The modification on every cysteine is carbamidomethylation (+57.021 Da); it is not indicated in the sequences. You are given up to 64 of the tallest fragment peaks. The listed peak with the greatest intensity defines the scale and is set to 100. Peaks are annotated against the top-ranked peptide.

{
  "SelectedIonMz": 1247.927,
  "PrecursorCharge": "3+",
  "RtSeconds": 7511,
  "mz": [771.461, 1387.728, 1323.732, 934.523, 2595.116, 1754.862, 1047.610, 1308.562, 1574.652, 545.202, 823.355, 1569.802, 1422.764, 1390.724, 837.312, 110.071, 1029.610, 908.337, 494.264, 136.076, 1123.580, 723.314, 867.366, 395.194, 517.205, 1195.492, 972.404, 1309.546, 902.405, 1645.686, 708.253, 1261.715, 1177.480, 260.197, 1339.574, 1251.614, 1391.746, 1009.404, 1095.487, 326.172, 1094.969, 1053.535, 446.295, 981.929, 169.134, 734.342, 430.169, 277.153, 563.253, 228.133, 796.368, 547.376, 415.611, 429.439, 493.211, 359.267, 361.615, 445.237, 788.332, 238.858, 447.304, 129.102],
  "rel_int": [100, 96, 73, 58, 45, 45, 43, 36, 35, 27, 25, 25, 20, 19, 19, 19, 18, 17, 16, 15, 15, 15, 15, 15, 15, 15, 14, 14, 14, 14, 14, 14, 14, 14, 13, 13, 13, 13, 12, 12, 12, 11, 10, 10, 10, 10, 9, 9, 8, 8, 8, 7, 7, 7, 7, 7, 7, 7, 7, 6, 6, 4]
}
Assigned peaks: y2 +LK = 260.197, y3 +V = 359.267, y4 +S = 446.295, y7 +PVE = 771.461, y8 +Y = 934.523, y9 +L = 1047.610, y11 +DV = 1261.715, y12 +E = 1390.724, b4 = 545.202, b5 +Y = 708.253, b6 +E = 837.312, b7 +A = 908.337, b8 +T = 1009.404, b9 +W = 1195.492, b10 +L = 1308.562, b11²⁺ +H = 723.314, b12 +E = 1574.652, b13 +A = 1645.686, b13²⁺ = 823.355, b19²⁺ = 1094.969, y1-H2O = 129.102, y9-H2O = 1029.610, b9-H2O = 1177.480, b17-H2O²⁺ = 972.404, b23-NH3²⁺ = 1339.574, a4 = 517.205, internal LN = 228.133, internal LY = 277.153, internal PVE = 326.172, imm H = 110.071, imm Y = 136.076
ID: N[+0.9840]EYHYEATWLHEASAGTLNYEDVLYPVESVLK, probability 95%
PTMs: deamidation on N1
Elemental formula: C171H245N39O56
Theoretical neutral mass: 3740.7522 Da
Intensity explained: 54%
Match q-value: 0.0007
Protein's organism: Staphylococcus aureus

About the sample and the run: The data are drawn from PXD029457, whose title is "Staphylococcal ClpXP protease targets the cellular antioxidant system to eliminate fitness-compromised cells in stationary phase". Material from Staphylococcus aureus was analysed. Cleavage enzyme: trypsin. Analysis was carried out on Orbitrap Fusion Lumos.